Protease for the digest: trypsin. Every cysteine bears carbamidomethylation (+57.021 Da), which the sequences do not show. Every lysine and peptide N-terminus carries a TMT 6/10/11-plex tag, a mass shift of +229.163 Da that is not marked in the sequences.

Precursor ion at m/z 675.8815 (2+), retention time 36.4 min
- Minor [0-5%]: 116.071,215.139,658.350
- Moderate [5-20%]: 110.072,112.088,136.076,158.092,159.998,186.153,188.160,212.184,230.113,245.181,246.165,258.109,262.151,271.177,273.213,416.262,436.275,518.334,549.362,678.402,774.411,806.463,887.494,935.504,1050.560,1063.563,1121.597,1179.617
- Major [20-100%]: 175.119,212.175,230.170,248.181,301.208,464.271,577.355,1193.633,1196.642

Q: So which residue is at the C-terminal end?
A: R, that is, arginine.

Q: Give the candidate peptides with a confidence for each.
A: AYITQEQIR (prob. 0.99)

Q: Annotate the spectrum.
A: 230.170 (cleaved tag) | 175.119 (y1) | 577.355 (b3) | 301.208 (b1) | 464.271 (b2) | 1050.560 (y8) | 273.213 (a1) | 678.402 (b4) | 935.504 (b6) | 1063.563 (b7) | 158.092 (y1-NH3) | 806.463 (b5) | 774.411 (y6) | 416.262 (y3) | 887.494 (y7) | 436.275 (a2) | 136.076 (imm(Y)) | 230.113 (internal-TQ) | 271.177 (y2-NH3) | 112.088 (imm(R-NH3)) | 549.362 (a3) | 258.109 (internal-QE) | 215.139 (internal-IT)